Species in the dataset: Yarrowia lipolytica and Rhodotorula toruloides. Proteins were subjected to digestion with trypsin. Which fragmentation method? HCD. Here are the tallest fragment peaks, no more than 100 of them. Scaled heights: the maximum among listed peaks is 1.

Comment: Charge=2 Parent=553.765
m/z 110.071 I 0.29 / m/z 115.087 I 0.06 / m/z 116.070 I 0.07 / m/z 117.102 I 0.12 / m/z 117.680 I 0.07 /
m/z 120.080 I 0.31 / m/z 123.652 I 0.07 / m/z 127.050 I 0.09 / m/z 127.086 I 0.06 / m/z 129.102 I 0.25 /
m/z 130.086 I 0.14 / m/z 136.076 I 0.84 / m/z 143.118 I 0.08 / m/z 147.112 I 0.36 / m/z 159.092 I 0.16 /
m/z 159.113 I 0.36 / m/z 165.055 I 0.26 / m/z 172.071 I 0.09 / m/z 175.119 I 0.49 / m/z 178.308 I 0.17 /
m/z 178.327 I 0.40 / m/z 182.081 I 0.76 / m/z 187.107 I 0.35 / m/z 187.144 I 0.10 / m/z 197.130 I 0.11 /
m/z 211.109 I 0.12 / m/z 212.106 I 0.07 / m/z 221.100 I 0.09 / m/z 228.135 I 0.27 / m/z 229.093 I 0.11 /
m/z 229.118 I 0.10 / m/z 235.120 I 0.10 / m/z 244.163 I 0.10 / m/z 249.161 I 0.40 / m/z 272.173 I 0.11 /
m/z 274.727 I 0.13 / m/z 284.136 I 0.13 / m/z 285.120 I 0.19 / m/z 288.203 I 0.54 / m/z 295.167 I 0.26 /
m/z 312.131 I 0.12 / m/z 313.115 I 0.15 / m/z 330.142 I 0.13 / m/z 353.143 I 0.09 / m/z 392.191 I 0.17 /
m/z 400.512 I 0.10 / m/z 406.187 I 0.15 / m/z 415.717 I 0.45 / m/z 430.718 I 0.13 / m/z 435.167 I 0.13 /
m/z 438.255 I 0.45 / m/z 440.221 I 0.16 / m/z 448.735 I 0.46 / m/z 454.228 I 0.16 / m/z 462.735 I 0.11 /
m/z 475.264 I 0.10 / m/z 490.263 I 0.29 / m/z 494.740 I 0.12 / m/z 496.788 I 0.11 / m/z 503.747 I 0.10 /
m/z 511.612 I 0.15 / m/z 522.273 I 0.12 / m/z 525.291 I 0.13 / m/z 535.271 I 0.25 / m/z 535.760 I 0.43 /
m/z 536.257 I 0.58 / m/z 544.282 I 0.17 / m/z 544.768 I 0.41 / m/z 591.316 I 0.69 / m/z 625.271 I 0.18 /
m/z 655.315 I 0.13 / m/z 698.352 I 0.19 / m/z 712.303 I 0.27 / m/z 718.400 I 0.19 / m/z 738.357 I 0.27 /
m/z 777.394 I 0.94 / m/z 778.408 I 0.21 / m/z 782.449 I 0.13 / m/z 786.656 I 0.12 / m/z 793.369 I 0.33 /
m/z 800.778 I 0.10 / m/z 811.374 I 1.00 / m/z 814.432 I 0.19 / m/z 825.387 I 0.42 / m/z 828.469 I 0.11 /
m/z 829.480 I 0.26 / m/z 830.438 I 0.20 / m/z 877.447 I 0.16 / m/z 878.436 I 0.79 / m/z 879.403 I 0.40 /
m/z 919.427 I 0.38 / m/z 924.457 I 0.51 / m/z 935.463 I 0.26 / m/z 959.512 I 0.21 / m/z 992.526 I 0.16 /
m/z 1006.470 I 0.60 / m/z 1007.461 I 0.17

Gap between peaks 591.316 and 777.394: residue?
The gap is 186.078, which matches tryptophan (W), residue mass 186.079.

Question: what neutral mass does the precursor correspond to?
With 1.00728 as the proton mass, (m/z − 1.00728) × 2 = 1105.515 Da.

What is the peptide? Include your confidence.
GNGTWTSDLR (99%)

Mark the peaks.
y6	777.394
y7	878.436
y5	591.316
y2	288.203
y1	175.119
precursor-H2O(2+)	544.768
y4	490.263
y8	935.463
imm(W)	159.092
b4-NH3	313.115
b4	330.142
y7-H2O(2+)	430.718
b4-H2O	312.131
b3	229.093
b2	172.071

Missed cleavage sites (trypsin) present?
Missed cleavages: none.